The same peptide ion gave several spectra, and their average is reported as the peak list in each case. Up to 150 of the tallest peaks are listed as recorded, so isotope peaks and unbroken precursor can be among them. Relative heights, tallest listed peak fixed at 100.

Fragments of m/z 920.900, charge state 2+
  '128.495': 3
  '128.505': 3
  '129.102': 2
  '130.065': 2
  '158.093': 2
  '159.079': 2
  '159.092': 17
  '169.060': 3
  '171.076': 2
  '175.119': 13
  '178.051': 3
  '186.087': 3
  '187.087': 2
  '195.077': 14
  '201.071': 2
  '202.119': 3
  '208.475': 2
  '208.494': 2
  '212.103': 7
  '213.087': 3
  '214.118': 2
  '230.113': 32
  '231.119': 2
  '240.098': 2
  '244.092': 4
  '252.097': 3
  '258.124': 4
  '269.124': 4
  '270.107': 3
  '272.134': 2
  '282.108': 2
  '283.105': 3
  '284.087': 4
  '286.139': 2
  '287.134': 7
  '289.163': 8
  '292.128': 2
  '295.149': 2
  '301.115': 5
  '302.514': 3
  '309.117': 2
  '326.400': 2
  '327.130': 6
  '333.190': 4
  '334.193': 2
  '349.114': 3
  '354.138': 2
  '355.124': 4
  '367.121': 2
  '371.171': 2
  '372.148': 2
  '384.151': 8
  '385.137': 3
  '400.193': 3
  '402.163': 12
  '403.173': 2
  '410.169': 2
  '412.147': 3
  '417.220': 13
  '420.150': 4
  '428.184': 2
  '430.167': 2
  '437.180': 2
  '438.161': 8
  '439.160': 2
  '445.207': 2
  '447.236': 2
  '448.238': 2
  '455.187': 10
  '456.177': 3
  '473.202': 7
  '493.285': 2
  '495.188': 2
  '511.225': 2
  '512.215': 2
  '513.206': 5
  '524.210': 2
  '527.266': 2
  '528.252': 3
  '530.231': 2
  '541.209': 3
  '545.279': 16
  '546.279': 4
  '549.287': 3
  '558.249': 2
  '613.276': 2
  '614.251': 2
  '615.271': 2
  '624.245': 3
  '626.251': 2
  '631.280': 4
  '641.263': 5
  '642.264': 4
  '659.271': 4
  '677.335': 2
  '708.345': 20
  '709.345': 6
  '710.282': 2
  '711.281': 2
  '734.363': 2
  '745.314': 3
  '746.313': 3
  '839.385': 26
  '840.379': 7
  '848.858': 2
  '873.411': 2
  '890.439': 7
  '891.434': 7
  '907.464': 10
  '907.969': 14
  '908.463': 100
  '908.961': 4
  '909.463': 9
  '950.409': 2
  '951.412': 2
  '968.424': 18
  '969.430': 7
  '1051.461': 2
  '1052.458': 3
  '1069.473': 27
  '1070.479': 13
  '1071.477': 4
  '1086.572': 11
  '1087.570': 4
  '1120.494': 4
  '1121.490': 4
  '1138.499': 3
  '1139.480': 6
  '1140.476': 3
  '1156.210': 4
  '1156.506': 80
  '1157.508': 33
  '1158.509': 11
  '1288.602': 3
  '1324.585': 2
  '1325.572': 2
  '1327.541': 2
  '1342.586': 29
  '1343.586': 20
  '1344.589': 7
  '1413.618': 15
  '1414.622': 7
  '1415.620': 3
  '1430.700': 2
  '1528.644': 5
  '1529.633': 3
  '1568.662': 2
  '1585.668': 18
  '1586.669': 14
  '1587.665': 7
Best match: TQGDAW[+15.9949]PTEMYQQNR, uncertain, 55%; alternatively TQGDAWP[+15.9949]TEMYQQNR, uncertain, 40%
Ion assignments, taking the likeliest candidate: 158.093 (y1-17), 159.092 (immonium W), 175.119 (y1), 202.119 (a2), 212.103 (b2-18), 213.087 (b2-17), 230.113 (b2), 231.119 (b2 M+1), 244.092 (internal GDA), 269.124 (b3-18), 270.107 (b3-17), 272.134 (y2-17), 287.134 (b3), 289.163 (y2), 301.115 (internal QGD), 371.171 (internal AW[+15.9949]P), 372.148 (internal QGDA), 384.151 (b4-18), 385.137 (b4-17), 400.193 (y3-17), 402.163 (b4), 403.173 (b4 M+1), 417.220 (y3), 445.207 (a5), 455.187 (b5-18), 456.177 (b5-17), 473.202 (b5), 527.266 (y4-18), 528.252 (y4-17), 530.231 (internal W[+15.9949]PTE), 545.279 (y4), 546.279 (y4 M+1), 708.345 (y5), 709.345 (y5 M+1), 839.385 (y6), 840.379 (y6 M+1), 950.409 (y7-18), 951.412 (y7-18 M+1), 968.424 (y7), 969.430 (y7 M+1), 1051.461 (y8-18), 1052.458 (y8-17), 1069.473 (y8), 1070.479 (y8 M+1), 1071.477 (y8 M+2)

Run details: Organism of origin: Escherichia coli. For these spectra the fragmentation method was HCD.